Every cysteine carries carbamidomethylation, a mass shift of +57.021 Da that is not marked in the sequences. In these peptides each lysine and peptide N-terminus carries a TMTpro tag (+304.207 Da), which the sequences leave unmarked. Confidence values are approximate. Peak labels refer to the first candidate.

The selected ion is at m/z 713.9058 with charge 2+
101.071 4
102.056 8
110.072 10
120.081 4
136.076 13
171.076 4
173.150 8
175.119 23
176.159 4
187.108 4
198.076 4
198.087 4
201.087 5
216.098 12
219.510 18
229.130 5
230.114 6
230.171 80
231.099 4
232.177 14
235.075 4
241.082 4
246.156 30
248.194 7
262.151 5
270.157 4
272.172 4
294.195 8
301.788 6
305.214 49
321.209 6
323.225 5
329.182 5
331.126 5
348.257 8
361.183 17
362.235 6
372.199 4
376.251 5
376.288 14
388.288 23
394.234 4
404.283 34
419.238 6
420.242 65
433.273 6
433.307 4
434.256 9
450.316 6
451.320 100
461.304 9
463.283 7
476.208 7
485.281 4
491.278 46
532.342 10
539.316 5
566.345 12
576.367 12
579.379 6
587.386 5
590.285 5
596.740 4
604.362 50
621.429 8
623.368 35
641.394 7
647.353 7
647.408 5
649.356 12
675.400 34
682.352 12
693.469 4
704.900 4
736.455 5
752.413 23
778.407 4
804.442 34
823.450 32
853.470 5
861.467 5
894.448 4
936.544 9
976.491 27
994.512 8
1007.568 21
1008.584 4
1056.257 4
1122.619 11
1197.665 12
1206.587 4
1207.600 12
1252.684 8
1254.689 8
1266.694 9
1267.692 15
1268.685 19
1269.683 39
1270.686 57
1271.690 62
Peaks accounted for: y1 (451.320), y2 (566.345), y3 (623.368), y4 (752.413), y5 (823.450), y7 (1007.568), b1 (420.242), b2 (491.278), b3 (604.362), b4 (675.400), b5 (804.442), b6 (861.467), b7 (976.491), y1-H2O (433.307), a2 (463.283), a3 (576.367), a4 (647.408), precursor-H2O^2 (704.900), imm E (102.056), whole tag (305.214)
Possible peptides: {"DALAEGDK": "secure"}
Formula: C49[13C]14H105N11[15N]4O21
Mass error: +0.7 ppm
Order not shown by the fragments: none

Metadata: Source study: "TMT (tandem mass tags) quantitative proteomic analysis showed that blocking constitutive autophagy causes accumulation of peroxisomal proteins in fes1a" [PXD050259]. The sample material stems from Arabidopsis thaliana. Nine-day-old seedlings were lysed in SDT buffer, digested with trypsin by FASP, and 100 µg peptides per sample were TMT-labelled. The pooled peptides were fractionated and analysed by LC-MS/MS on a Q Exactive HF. The sample: material: seedlings; medium: MS solid medium. Proteins were digested with trypsin. Mass spectrometer: Q Exactive HF. Fragmentation method: HCD.